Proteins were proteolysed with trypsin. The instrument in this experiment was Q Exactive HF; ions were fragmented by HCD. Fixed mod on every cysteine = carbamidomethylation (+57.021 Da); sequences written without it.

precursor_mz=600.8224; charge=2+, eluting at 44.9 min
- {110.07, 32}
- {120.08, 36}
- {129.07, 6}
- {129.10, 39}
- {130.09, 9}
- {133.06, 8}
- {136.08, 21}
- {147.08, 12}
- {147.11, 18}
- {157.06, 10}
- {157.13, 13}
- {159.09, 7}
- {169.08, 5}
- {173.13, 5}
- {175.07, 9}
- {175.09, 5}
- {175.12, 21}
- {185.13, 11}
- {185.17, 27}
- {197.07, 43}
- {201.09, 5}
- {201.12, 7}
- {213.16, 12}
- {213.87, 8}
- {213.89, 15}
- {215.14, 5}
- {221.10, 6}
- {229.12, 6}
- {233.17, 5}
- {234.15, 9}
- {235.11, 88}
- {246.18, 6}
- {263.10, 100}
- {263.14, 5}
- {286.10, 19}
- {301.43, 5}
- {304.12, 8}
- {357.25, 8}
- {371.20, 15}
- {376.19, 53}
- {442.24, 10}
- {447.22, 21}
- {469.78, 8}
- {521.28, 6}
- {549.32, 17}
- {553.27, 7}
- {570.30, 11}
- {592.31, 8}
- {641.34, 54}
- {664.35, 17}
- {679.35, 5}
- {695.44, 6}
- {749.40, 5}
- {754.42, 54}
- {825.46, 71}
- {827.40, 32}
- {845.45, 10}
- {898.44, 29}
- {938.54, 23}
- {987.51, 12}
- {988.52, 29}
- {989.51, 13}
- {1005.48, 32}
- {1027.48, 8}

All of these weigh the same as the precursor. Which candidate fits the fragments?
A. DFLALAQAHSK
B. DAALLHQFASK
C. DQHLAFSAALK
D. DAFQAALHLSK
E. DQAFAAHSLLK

A, DFLALAQAHSK. The b and y ion matches total 13 for A, 3 for B, 1 for C, 2 for D and 1 for E.

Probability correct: 99%
Peak labels: imm. H 110.07 | imm. F 120.08 | y1-H2O 129.10 | y1-NH3 130.09 | y1 147.11 | internal-LA-CO 157.13 | internal-LA 185.13 | y2 234.15 | a2 235.11 | b2 263.10 | y3 371.20 | b3 376.19 | y4 442.24 | b4 447.22 | y9++ 469.78 | y5-NH3 553.27 | y5 570.30 | precursor-NH3++ 592.31 | y6 641.34 | y7 754.42 | y8 825.46 | y9 938.54